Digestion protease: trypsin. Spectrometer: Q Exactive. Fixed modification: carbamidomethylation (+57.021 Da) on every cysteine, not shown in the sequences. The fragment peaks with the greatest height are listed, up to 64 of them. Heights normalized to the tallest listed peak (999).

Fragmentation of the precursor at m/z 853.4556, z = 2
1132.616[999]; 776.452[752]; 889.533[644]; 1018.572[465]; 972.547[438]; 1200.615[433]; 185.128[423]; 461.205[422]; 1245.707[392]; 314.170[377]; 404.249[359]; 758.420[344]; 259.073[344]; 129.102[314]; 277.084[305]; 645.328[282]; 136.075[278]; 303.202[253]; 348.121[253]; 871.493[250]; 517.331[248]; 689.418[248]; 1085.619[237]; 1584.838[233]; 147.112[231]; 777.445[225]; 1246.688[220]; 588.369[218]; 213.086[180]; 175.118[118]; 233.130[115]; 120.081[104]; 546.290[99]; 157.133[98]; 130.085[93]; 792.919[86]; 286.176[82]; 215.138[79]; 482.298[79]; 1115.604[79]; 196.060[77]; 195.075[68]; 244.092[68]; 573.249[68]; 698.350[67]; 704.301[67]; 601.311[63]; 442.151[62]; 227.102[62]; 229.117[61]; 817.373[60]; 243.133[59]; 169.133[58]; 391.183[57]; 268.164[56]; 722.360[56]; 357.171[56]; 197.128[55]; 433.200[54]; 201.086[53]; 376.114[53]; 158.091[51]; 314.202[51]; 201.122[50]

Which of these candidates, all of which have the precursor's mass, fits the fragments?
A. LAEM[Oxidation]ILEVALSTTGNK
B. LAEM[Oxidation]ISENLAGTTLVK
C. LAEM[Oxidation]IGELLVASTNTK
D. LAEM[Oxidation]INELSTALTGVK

The answer is D. Matches (b and y ions) = 6 for A, 7 for B, 6 for C and 15 for D.

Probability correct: 0.99
Peaks accounted for: y_1-H2O at 129.10; y_1-NH3 at 130.09; y_1 at 147.11; a_2 at 157.13; b_2 at 185.13; internal-LT-H2O at 197.13; internal-AE at 201.09; internal-LS at 201.12; internal-LT at 215.14; internal-EL at 243.13; internal-NE at 244.09; internal-EM[Oxidation]-H2O at 259.07; internal-EM[Oxidation] at 277.08; a_3 at 286.18; y_3 at 303.20; b_3 at 314.17; internal-AEM[Oxidation] at 348.12; y_4 at 404.25; b_4 at 461.21; y_5 at 517.33; y_6 at 588.37; y_7 at 689.42; y_8 at 776.45; b_7 at 817.37; y_9 at 889.53; y_10 at 1018.57; y_11 at 1132.62; y_12 at 1245.71